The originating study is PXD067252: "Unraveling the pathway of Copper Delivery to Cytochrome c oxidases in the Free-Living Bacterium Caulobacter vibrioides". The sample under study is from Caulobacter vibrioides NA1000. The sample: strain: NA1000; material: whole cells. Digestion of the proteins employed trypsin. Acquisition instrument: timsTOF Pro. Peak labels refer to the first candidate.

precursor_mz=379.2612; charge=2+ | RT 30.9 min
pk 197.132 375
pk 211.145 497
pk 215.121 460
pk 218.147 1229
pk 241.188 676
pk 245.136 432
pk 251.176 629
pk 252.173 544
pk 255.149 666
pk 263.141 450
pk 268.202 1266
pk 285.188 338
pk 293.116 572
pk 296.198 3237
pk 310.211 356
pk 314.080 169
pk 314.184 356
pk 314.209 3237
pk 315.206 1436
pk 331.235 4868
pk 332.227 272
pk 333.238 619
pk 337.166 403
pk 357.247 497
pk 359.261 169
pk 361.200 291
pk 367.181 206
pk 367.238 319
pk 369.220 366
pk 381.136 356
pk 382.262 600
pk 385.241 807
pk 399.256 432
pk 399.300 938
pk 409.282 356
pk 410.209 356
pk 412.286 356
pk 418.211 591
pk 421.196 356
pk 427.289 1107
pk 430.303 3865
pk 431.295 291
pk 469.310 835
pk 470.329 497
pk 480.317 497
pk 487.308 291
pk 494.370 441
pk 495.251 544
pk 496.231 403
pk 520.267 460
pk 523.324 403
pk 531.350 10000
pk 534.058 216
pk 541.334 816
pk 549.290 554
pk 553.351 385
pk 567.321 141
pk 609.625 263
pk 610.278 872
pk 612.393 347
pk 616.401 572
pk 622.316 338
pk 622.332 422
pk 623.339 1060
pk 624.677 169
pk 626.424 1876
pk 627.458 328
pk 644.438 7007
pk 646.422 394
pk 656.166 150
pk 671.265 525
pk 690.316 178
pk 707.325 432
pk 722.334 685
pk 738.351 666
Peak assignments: y(5) = 531.350, y(6) = 644.438, y(3) = 331.235, y(4) = 430.303, y(3)-NH3 = 314.209, y(6)-H2O = 626.424, y(2) = 218.147, b(4) = 427.289, a(4) = 399.300, b(3)-H2O = 310.211, b(4)-H2O = 409.282
Top hit: ILTVLAK 90%; else LLTVLAK 10%
These differ only by I and L, which have the same mass.
Modified residues: none | Formula: C36H68N8O9 | Share of listed intensity explained: 51% | Bond coverage: 5 of 6 | Measured neutral mass: 756.508 Da | Stretches of unproven order: A6-K7